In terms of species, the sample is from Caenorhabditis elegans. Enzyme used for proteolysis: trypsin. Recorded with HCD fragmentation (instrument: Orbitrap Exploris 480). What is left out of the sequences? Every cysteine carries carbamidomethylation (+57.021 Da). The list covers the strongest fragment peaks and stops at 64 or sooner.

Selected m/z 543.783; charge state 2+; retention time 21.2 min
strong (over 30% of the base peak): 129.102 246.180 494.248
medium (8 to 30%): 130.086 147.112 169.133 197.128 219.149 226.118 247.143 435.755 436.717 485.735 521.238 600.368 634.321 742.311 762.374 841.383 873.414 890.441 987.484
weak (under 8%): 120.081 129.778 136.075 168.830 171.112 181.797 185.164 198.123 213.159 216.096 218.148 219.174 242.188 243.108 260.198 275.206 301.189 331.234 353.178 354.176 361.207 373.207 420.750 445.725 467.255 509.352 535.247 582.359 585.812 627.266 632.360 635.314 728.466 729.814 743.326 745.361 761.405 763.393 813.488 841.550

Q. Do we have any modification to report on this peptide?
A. None to report.

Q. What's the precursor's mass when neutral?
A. Evaluating 2 × (m/z − 1.00728) gives 1085.551 Da.

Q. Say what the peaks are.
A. 129.102 = y1-H2O, 130.086 = y1-NH3, 147.112 = y1, 169.133 = a2, 197.128 = b2, 198.123 = int PQ-CO, 226.118 = int PQ, 246.180 = y2, 354.176 = int PQQ, 361.207 = y3, 436.717 = y7-H2O^2, 445.725 = y7^2, 485.735 = y8-NH3^2, 494.248 = y8^2, 521.238 = y4, 634.321 = y5, 742.311 = int PQQLCD, 762.374 = y6, 841.383 = b7, 873.414 = y7-NH3, 890.441 = y7, 987.484 = y8

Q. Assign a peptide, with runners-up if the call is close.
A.
1. VPQQLCDVK, 99%